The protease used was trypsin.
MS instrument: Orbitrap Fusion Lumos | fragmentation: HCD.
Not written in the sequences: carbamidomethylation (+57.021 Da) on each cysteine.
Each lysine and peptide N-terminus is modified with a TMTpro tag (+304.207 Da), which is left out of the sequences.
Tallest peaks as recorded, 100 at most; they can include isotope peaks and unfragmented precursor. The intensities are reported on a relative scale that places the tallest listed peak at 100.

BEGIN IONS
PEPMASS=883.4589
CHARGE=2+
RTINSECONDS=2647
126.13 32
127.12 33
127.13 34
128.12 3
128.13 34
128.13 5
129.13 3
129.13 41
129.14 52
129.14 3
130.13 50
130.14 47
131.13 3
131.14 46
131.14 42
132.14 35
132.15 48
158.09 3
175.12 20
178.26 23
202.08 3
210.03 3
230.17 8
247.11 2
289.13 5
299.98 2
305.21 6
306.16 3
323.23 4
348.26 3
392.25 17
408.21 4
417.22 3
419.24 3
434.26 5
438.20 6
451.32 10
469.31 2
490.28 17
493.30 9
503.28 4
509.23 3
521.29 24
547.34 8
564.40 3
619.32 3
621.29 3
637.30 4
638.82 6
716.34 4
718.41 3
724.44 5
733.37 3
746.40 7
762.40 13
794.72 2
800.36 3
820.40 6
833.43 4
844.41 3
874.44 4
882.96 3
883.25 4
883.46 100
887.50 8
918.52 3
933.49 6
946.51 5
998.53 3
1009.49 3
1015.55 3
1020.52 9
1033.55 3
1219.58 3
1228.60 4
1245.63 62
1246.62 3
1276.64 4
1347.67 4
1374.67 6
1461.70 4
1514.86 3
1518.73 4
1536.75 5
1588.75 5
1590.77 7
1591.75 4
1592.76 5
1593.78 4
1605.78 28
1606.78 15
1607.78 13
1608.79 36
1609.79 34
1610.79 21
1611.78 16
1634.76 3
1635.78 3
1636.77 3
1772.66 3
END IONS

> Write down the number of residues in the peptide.
Its length is 13 residues.

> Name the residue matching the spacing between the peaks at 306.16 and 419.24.
Gap: 113.08 | Match: leucine or isoleucine (L/I) | Residue mass: 113.08

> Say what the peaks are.
175.12 (y1 +R), 306.16 (y2 +M), 419.24 (y3 +L), 490.28 (y4 +A), 619.32 (y5 +E), 733.37 (y6 +N), 820.40 (y7 +S), 933.49 (y8 +L), 1020.52 (y9 +S), 1245.63 (y11 +PQ), 1374.67 (y12 +E), 392.25 (b1 +S), 521.29 (b2 +E), 746.40 (b4 +PQ), 833.43 (b5 +S), 946.51 (b6 +L), 1033.55 (b7 +S), 1276.64 (b9 +NE), 1347.67 (b10 +A), 158.09 (y1-NH3), 289.13 (y2-NH3), 716.34 (y6-NH3), 1228.60 (y11-NH3), 503.28 (b2-H2O), 493.30 (a2), 718.41 (a4), 918.52 (a6), 883.46 (precursor++), 202.08 (int. SN), 305.21 (intact tag), 126.13 (reporter), 127.12 (reporter), 127.13 (reporter), 128.12 (reporter), 128.13 (reporter), 128.13 (reporter), 129.13 (reporter), 129.13 (reporter), 129.14 (reporter), 129.14 (reporter), 130.13 (reporter), 130.14 (reporter), 131.13 (reporter), 131.14 (reporter), 131.14 (reporter), 132.14 (reporter), 132.15 (reporter), 1246.62 (y11 isotope)

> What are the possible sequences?
- SEPQSLSNEALMR, very high, 99%